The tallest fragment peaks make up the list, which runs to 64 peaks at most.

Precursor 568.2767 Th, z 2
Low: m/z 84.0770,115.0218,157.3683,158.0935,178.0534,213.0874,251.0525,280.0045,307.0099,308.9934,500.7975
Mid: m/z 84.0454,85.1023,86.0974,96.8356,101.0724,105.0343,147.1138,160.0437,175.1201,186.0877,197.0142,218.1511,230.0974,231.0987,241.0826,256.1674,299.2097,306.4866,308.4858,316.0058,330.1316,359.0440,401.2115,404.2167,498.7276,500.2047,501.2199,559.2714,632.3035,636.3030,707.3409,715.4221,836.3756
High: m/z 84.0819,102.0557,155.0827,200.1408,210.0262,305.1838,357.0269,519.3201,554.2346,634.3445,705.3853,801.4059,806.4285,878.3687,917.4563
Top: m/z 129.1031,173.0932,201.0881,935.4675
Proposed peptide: AEETADTLSAK
Probability correct: 99%
Elemental formula: C46H78N12O21 | Calculated mass: 1134.5404 Da | Explained intensity: 64% | Backbone bonds with an ion: 8 of 10 | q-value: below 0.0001 | Observed mass: 1134.539 Da | Order taken from the database: A1-E2, T7-L8
Peak identities: immonium E-H2O = 84.05, immonium K-NH3 = 84.08, immonium L/I = 86.10, immonium E = 102.06, y_1-H2O = 129.10, y_1 = 147.11, a_2 = 173.09, y_2-H2O = 200.14, b_2 = 201.09, int ET-H2O = 213.09, y_2 = 218.15, int ET = 231.10, y_3 = 305.18, b_3 = 330.13, y_5 = 519.32, precursor-H2O²⁺ = 559.27, y_6 = 634.34, y_7 = 705.39, y_8 = 806.43, y_9-H2O = 917.46, y_9 = 935.47

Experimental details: The proteins underwent trypsin digestion. MS/MS acquired on Q Exactive.